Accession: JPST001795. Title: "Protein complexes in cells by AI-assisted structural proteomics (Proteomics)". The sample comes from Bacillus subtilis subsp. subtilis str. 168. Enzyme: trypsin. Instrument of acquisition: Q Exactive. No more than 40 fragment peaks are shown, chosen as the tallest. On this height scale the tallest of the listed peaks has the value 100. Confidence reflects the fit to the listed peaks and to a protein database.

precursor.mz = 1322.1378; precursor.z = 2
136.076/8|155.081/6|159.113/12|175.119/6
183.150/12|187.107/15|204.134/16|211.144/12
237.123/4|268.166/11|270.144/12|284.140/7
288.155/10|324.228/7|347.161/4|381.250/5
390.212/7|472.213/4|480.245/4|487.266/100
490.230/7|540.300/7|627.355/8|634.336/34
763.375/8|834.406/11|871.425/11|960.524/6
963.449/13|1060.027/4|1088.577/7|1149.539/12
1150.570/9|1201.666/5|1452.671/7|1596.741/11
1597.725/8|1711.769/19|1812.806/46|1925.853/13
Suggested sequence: SVTYGPLLTDGSMTASVEAEFPWGK (99%)
Modifications: none
Elemental formula: C119H179N27O39S
Calculated mass: 2642.2574 Da
Precursor mass error: +1.4 ppm
Explained intensity: 83%
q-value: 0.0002
From protein: Uncharacterized membrane protein YvbJ (yvbJ, O32247)
Residues: 278-302
Order not shown by the fragments: S1-V2, Y4-L8, G11-S12, M13-A15, S16-V17, G24-K25
Annotation: {"136.08": "immonium Y", "155.08": "GP internal", "159.11": "a2", "183.15": "PL-CO internal", "187.11": "b2", "204.13": "y2", "211.14": "PL internal", "268.17": "GPL internal", "270.14": "b3-H2O", "284.14": "PW internal", "288.16": "b3", "324.23": "PLL internal", "381.25": "GPLL internal", "390.21": "y3", "487.27": "y4", "490.23": "b5-H2O", "540.30": "PLLTD internal", "634.34": "y5", "763.38": "y6", "834.41": "y7", "963.45": "y8", "1060.03": "y20-NH3^2", "1149.54": "y10", "1452.67": "y13", "1596.74": "y15", "1711.77": "y16", "1812.81": "y17"}